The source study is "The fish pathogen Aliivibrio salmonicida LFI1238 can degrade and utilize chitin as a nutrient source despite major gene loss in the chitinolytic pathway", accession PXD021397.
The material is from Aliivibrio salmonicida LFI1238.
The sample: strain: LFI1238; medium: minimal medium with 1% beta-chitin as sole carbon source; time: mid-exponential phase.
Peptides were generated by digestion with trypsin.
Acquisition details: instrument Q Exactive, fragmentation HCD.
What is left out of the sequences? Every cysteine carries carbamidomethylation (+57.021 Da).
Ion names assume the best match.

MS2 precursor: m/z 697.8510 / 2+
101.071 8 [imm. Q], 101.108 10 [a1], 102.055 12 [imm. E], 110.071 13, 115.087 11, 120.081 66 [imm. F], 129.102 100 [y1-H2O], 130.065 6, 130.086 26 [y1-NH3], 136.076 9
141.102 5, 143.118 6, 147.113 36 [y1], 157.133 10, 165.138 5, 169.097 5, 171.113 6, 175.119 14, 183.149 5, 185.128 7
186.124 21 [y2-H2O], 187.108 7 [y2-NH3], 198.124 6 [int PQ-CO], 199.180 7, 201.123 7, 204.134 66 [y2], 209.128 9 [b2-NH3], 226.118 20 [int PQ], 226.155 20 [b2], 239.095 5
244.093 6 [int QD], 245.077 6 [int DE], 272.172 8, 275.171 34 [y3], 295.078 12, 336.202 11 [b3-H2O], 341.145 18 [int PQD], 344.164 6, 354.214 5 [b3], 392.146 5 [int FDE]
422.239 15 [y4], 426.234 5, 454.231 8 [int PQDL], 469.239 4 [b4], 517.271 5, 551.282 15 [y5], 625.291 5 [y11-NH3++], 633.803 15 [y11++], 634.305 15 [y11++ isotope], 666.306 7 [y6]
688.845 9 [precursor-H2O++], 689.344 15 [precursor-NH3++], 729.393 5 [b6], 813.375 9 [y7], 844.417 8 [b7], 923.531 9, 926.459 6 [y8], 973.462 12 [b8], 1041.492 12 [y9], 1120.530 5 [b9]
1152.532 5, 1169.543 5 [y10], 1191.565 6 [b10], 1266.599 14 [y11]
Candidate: KPQDLFDEFAGK
P(correct): 99%
Precursor mass error: -0.2 ppm | Intensity explained: 80% | Cleavages seen: 11 of 11 | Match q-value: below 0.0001 | Taxon: Aliivibrio salmonicida | Precursor neutral mass: 1393.687 Da | Order not fixed by the main ion series: none